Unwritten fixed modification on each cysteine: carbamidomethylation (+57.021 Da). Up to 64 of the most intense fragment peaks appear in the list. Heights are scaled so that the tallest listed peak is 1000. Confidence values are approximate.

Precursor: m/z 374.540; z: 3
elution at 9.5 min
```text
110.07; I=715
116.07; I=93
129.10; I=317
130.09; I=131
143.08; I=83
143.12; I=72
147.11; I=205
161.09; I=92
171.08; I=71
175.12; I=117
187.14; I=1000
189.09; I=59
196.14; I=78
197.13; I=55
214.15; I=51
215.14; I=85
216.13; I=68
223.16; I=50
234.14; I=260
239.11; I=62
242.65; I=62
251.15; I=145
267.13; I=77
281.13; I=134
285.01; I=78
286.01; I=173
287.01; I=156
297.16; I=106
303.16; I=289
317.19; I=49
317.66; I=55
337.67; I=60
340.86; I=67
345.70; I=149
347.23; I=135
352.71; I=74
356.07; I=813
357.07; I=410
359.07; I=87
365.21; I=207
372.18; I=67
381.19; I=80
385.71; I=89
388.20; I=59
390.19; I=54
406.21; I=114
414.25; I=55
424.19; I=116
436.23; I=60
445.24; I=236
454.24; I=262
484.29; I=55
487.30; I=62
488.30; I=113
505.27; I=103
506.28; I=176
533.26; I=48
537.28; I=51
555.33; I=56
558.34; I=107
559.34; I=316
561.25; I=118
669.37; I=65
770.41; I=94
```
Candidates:
- TLHTNAHLSK, 99%
PTMs: none | Formula: C48H80N16O15 | Monoisotopic mass: 1120.5989 Da | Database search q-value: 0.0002 | Protein: S-methyl-5'-thioadenosine phosphorylase (A0A0F7SW25) | Organism: Phaffia rhodozyma | Precursor neutral mass: 1120.598 Da
Interpreted peaks: 110.07 imm H, 129.10 y1-H2O, 130.09 y1-NH3, 147.11 y1, 187.14 a2, 197.13 b2-H2O, 215.14 b2, 216.13 y2-H2O, 234.14 y2, 242.65 y4^2+, 303.16 y8^3+, 340.86 y9^3+, 347.23 y3, 385.71 y7^2+, 388.20 b7^2+, 424.19 int. HTNA, 436.23 b8-NH3^2+, 445.24 y8-H2O^2+, 454.24 y8^2+, 484.29 y4, 555.33 y5, 669.37 y6, 770.41 y7

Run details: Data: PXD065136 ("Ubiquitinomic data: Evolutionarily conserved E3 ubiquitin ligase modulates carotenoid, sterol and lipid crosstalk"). The sample was obtained from Phaffia rhodozyma. The sample: strain: CBS 6938; genotype: wild type; material: cells; time: 12 h culture; extract: K-ε-GG ubiquitin remnant peptide enrichment. Digestion protease: trypsin. Fragmentation was carried out by HCD, with Q Exactive HF-X as the instrument.